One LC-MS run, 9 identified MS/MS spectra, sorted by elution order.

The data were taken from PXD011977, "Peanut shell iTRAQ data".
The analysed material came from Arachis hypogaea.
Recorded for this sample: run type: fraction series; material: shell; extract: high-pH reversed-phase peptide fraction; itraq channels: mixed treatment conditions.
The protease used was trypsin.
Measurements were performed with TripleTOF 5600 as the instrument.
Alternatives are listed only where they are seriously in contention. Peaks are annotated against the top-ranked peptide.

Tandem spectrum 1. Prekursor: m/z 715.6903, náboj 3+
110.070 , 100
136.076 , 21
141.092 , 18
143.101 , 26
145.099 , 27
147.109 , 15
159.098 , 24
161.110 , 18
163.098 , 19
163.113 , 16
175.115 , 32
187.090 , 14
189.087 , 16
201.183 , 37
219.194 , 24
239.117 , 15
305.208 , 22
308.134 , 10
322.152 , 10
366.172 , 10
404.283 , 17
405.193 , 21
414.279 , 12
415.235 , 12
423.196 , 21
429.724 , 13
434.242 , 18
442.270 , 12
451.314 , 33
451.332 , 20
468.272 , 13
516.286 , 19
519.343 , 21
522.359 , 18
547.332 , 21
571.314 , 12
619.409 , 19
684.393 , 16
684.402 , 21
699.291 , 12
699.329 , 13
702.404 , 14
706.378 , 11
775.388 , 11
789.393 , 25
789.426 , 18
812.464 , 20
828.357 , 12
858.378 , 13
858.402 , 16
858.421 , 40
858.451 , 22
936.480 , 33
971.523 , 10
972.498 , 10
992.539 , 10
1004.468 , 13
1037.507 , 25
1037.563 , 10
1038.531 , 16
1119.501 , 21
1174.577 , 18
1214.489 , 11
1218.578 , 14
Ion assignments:
516.286	y5
789.393	y7 +SW
936.480	y8 +F
1037.507	y9 +T
1174.577	y10 +H
442.270	b1 +[iTRAQ8plex]-H
571.314	b2 +E
858.421	b5 +TAD
429.724	b5²⁺
971.523	b6 +I
414.279	a1
110.070	immonium H
Best hit: [iTRAQ8plex]-HETADIHTFSWGVANR (99%)

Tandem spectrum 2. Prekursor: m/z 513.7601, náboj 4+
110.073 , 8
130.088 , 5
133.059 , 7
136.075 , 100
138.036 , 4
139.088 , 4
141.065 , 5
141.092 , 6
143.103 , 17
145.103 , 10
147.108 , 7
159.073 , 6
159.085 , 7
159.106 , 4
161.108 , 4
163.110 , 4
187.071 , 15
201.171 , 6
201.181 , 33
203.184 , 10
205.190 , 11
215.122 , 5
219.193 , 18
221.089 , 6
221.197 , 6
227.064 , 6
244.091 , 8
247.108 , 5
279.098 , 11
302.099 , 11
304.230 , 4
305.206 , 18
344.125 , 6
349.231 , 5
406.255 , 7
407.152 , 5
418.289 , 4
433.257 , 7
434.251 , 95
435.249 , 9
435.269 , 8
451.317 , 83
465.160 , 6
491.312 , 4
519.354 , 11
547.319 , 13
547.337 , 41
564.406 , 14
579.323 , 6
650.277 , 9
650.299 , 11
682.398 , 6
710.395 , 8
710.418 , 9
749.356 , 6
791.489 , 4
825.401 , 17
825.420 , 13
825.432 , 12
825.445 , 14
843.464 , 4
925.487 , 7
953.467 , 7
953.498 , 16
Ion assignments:
451.317	y1 +K[iTRAQ8plex]
564.406	y2 +L
434.251	b1 +[iTRAQ8plex]-E
547.337	b2 +I
710.395	b3 +Y
825.432	b4 +D
953.498	b5 +Q
406.255	a1
519.354	a2
682.398	a3
925.487	a5
187.071	GE internal
221.089	YG internal
244.091	DQ internal
279.098	YD internal
302.099	GED internal
407.152	YDQ internal
465.160	YGED internal
136.075	immonium Y
Best hit: [iTRAQ8plex]-EIYDQYGEDALK[iTRAQ8plex] (95%)

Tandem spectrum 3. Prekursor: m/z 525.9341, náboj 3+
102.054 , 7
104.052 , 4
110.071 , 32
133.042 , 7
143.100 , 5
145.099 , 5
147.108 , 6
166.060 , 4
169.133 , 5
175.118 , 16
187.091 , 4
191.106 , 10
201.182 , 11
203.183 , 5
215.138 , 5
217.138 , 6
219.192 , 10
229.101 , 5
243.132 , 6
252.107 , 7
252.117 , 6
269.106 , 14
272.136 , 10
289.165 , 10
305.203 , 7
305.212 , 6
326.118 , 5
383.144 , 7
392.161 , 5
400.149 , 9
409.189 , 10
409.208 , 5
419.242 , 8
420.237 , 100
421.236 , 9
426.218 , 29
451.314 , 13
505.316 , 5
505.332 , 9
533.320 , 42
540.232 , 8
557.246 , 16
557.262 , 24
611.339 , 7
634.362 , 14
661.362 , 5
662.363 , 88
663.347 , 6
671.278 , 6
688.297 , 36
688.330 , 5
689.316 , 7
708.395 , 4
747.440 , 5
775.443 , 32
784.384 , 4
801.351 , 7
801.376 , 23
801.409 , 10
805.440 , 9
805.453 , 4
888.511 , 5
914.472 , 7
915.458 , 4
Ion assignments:
175.118	y1 +R
426.218	y3 +HN
557.262	y4 +M
688.297	y5 +M
801.376	y6 +L
914.472	y7 +L
420.237	b1 +[iTRAQ8plex]-D
533.320	b2 +L
662.363	b3 +E
775.443	b4 +L
272.136	y2-NH3
409.189	y3-NH3
540.232	y4-NH3
634.362	a3
215.138	LE-CO internal
243.132	LE internal
252.107	HN internal
269.106	MH internal
102.054	immonium E
104.052	immonium M
110.071	immonium H
305.212	whole tag
Best hit: [iTRAQ8plex]-DLELLMMHNR (99%)

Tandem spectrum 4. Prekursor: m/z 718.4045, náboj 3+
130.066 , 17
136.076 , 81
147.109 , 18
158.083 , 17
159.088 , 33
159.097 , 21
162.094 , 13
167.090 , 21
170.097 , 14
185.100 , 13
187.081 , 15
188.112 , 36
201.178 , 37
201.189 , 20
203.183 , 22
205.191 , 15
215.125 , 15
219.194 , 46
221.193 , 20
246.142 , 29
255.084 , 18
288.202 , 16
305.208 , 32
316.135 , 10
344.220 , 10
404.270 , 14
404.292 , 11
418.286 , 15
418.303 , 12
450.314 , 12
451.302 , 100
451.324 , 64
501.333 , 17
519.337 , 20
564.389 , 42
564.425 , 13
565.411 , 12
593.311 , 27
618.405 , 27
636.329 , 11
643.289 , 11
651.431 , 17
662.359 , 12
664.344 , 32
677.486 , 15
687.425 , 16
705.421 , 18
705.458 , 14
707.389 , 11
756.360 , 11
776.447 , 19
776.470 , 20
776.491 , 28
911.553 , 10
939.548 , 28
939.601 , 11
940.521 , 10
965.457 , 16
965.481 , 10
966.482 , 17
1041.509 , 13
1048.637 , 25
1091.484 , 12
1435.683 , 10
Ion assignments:
451.324	y1 +K[iTRAQ8plex]
677.486	y3 +II
418.303	b1 +[iTRAQ8plex]-L
519.337	b2 +T
618.405	b3 +V
705.458	b4 +S
776.491	b5 +A
939.548	b6 +Y
501.333	b2-H2O
687.425	b4-H2O
911.553	a6
136.076	immonium Y
Best hit: [iTRAQ8plex]-LTVSAYYTSGEIIK[iTRAQ8plex] (99%)

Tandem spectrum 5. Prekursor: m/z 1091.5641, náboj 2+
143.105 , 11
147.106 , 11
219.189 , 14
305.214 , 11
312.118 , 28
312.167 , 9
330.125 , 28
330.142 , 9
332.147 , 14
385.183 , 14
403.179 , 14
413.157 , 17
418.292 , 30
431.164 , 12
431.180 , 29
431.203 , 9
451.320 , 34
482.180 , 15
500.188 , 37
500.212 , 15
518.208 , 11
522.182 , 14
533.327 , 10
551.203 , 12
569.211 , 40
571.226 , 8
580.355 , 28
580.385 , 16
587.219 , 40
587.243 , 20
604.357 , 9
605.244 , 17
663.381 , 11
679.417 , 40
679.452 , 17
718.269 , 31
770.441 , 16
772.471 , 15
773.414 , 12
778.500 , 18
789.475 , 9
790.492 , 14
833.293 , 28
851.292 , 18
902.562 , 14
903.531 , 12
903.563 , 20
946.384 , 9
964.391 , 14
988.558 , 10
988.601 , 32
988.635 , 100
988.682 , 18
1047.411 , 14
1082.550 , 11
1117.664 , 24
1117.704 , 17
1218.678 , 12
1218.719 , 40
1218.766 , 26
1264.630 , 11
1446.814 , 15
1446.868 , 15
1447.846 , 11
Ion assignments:
451.320	y1 +K[iTRAQ8plex]
580.355	y2 +E
679.417	y3 +V
778.500	y4 +V
988.635	y6 +PL
1117.664	y7 +E
1218.719	y8 +T
1446.814	y10 +DI
330.125	b3 +[Acetyl]-GTE
431.180	b4 +T
518.208	b5 +S
605.244	b6 +S
964.391	b9 +MDI
312.118	b3-H2O
718.269	b7-H2O
833.293	b8-H2O
946.384	b9-H2O
1047.411	b10-H2O
403.179	a4
1082.550	precursor-H2O²⁺
332.147	TET internal
305.214	whole tag
Best hit: [Acetyl]-GTETSSMDITEPLVVEK[iTRAQ8plex] (99%)

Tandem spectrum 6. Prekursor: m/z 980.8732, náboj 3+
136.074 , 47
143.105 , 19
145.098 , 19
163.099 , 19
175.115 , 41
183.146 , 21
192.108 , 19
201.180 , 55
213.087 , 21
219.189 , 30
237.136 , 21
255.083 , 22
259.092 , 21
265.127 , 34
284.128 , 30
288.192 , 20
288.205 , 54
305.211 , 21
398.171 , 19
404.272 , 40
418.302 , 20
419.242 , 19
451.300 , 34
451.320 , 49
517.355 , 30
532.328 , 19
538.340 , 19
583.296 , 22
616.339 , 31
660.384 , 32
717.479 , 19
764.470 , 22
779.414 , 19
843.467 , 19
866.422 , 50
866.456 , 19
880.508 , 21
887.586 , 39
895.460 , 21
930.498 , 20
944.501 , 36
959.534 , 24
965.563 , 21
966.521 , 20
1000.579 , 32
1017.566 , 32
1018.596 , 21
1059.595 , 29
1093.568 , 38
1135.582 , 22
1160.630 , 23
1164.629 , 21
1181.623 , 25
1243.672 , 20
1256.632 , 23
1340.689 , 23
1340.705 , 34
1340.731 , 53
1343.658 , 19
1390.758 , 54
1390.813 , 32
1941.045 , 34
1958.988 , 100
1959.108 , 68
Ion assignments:
451.320	y1 +K[iTRAQ8plex]
538.340	y2 +S
843.467	y5 +SAM[Oxidation]
944.501	y6 +T
1243.672	y9 +DAI
1340.705	y10 +P
717.479	b4
887.586	b6 +GI
1390.758	b11
880.508	y6-CH4SO
959.534	precursor-CH4SO³⁺
305.211	whole tag
Best hit: [iTRAQ8plex]-VISLGIGDTTEPIPDAITSAM[Oxidation]SK[iTRAQ8plex] (90%)

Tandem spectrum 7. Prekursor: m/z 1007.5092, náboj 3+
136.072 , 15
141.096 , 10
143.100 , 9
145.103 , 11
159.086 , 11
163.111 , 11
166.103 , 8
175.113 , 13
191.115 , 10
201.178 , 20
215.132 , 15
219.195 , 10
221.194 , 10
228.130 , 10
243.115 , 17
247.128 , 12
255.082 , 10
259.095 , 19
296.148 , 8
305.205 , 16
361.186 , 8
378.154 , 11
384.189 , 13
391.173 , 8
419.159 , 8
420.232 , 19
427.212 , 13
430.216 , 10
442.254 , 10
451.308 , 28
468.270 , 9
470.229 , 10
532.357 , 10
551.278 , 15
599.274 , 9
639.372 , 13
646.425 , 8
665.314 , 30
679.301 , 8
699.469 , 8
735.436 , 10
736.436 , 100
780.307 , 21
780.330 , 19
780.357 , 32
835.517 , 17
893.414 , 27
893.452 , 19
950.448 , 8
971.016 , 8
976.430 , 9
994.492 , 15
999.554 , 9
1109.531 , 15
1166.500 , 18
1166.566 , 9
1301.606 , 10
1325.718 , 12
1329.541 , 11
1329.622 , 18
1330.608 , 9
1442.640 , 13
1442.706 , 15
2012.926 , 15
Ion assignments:
639.372	y3 +GMK[iTRAQ8plex]
736.436	y4 +P
835.517	y5 +V
420.232	b1 +[iTRAQ8plex]-D
551.278	b2 +M
665.314	b3 +N
780.357	b4 +D
994.492	b6 +IT
Best hit: [iTRAQ8plex]-DMNDITNGYLETTINWVPGMK[iTRAQ8plex] (90%)

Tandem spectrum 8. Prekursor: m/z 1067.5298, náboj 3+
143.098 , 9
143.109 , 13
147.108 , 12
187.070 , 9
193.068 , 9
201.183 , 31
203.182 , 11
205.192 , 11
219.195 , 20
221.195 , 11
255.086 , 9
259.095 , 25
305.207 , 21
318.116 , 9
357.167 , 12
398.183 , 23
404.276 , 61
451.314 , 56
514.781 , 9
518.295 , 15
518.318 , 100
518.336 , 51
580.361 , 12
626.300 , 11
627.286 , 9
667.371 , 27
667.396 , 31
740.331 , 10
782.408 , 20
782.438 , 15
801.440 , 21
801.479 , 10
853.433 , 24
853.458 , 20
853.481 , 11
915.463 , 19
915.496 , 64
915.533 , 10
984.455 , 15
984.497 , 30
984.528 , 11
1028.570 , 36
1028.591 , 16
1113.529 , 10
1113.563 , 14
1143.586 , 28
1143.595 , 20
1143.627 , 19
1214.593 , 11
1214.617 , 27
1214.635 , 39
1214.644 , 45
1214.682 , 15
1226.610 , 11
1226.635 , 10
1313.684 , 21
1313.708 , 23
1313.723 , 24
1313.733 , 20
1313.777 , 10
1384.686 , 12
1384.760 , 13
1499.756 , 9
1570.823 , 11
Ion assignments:
451.314	y1 +K[iTRAQ8plex]
580.361	y2 +E
667.396	y3 +S
782.408	y4 +D
853.458	y5 +A
984.497	y6 +M
1113.529	y7 +E
1226.635	y8 +L
1384.686	y10 +SA
404.276	b1 +[iTRAQ8plex]-V
518.318	b2 +N
915.496	b5 +PWN
1028.591	b6 +I
1143.595	b7 +D
1214.644	b8 +A
1313.708	b9 +V
1384.760	b10 +A
1499.756	b11 +D
1570.823	b12 +A
187.070	DA internal
398.183	NPW internal
Best hit: [iTRAQ8plex]-VNPWNIDAVADAMDSALEMADSEK[iTRAQ8plex] (99%)

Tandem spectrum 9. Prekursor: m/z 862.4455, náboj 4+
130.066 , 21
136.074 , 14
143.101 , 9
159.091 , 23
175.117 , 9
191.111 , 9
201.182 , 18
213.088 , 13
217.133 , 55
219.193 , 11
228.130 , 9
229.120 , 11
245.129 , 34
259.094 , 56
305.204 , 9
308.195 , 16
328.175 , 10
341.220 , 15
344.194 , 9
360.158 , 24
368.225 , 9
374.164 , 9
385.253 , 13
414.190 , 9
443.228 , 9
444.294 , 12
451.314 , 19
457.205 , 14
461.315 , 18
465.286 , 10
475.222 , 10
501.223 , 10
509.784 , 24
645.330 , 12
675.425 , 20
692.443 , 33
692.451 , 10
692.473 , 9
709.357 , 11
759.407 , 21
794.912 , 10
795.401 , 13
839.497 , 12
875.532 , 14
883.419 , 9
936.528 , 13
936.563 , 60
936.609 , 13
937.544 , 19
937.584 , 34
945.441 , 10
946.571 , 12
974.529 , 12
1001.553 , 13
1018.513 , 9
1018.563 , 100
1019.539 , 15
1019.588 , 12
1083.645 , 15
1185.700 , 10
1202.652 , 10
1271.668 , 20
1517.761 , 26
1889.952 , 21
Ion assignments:
175.117	y1 +R
385.253	y3 +PL
692.443	y6 +PPL
839.497	y7 +F
936.563	y8 +P
1083.645	y9 +F
461.315	b1 +[iTRAQ8plex]-R
1018.563	b6
509.784	b6²⁺
1202.652	b8 +PS
645.330	b9²⁺ +S
1517.761	b11 +LD
759.407	b11²⁺
794.912	b12²⁺ +A
1889.952	b14 +WD
368.225	y3-NH3
675.425	y6-NH3
1001.553	b6-NH3
1271.668	b9-H2O
213.088	DP internal
217.133	PF-CO internal
229.120	LD internal
245.129	PF internal
308.195	PPL internal
443.228	PTPF internal
457.205	PFDP internal
159.091	immonium W
Best hit: [iTRAQ8plex]-RPTPFDPSSLDAWDPFETFPFPPLPLR (99%)